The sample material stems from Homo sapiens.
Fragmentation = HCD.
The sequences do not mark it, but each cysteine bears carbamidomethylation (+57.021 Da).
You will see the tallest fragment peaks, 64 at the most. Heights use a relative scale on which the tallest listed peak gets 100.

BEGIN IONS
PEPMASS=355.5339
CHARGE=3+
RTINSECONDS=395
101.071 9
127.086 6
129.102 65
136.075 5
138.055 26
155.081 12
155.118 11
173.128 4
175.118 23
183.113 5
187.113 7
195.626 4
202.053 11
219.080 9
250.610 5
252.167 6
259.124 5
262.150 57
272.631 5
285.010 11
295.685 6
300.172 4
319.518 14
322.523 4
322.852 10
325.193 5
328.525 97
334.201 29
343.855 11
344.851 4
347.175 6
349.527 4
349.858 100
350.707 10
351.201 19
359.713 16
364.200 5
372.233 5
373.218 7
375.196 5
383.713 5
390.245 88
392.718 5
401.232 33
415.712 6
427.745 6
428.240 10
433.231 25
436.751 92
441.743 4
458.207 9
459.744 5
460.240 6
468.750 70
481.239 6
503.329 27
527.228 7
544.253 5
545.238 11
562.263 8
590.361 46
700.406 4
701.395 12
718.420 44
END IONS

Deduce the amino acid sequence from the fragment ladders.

The precursor at m/z 355.5339, charge 3+, has a neutral mass of 1063.580 Da.

y series, C-terminal residue first, counted from water plus a proton (19.018):
y1 175.118: +156.100 = R
y2 262.150: +87.032 = S
y3 390.245: +128.095 = K
y4 503.329: +113.084 = L/I
y5 590.361: +87.032 = S
y6 718.420: +128.059 = Q
Last y ion to whole peptide (MH+): 346.17 = a gap of unknown composition

b ladder from the N-terminus, baseline proton = 1.007:
b? 347.175: +346.168 = a gap of unknown composition
b? 562.263: +215.088 = possibly N + T, or Q + S (order not shown)

Together the steps give [346.168]QSLKSR, with each open stretch written as its mass. Leu and Ile weigh the same, so both are written L.

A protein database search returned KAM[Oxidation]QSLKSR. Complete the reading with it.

346.168 = KAM[Oxidation] (calculated 346.167)
The whole peptide comes to 1063.581 Da, against 1063.580 measured.

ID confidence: secure, 99%
What each peak is:
m/z 175.118: y1
m/z 262.150: y2
m/z 390.245: y3
m/z 195.626: y3++
m/z 503.329: y4
m/z 252.167: y4++
m/z 590.361: y5
m/z 295.685: y5++
m/z 718.420: y6
m/z 359.713: y6++
m/z 433.231: y7++
m/z 468.750: y8++
m/z 347.175: b3
m/z 562.263: b5
m/z 372.233: y3-H2O
m/z 373.218: y3-NH3
m/z 187.113: y3-NH3++
m/z 700.406: y6-H2O
m/z 701.395: y6-NH3
m/z 350.707: y6-H2O++
m/z 351.201: y6-NH3++
m/z 401.232: y7-CH4SO++
m/z 436.751: y8-CH4SO++
m/z 459.744: y8-H2O++
m/z 460.240: y8-NH3++
m/z 183.113: b2-NH3
m/z 458.207: b4-NH3
m/z 544.253: b5-H2O
m/z 545.238: b5-NH3
m/z 272.631: b5-H2O++
m/z 334.201: prec-CH4SO+++
m/z 349.527: prec-H2O+++
m/z 349.858: prec-NH3+++
m/z 219.080: internal-AM[Oxidation]
m/z 101.071: imm Q